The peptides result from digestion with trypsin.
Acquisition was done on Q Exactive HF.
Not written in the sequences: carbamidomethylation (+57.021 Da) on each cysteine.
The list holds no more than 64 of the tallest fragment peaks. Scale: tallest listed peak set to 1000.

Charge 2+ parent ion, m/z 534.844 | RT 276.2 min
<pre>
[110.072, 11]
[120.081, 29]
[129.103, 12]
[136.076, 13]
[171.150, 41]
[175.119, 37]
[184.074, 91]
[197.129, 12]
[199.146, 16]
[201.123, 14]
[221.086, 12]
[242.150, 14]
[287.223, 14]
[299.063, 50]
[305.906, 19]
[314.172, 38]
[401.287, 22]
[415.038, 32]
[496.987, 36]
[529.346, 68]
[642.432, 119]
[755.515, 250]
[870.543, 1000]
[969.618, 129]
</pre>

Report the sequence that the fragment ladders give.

Charge 2+ and m/z 534.844 put the neutral mass of the precursor at 1067.673 Da.

With water plus a proton (19.018) as the starting point, the y ladder from the C-terminus reads:
y1 175.119: +156.101 = R
y3 401.287: +226.168 = a gap consistent with L/I + L/I
y4 529.346: +128.059 = Q
y5 642.432: +113.086 = L/I
y6 755.515: +113.083 = L/I
y7 870.543: +115.028 = D
y8 969.618: +99.075 = V
From the final y ion to the full peptide (MH+): 99.06 = V

b series, N-terminal end first, starting from the mass of a proton (1.007):
b2 199.146: +198.139 = a gap consistent with V + V
b3 314.172: +115.026 = D

Together the steps give VVDLLQ[226.168]R, with each open stretch written as its mass. L stands for leucine or isoleucine, which have the same mass.

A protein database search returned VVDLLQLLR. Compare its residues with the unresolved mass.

Gap 226.168 -> LL (226.168)
Peptide mass: 1067.670 Da (calculated).

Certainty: near certain, 99%
Peak identities:
171.150,a2
175.119,y1
199.146,b2
242.150,internal LQ
314.172,b3
401.287,y3
529.346,y4
642.432,y5
755.515,y6
870.543,y7
969.618,y8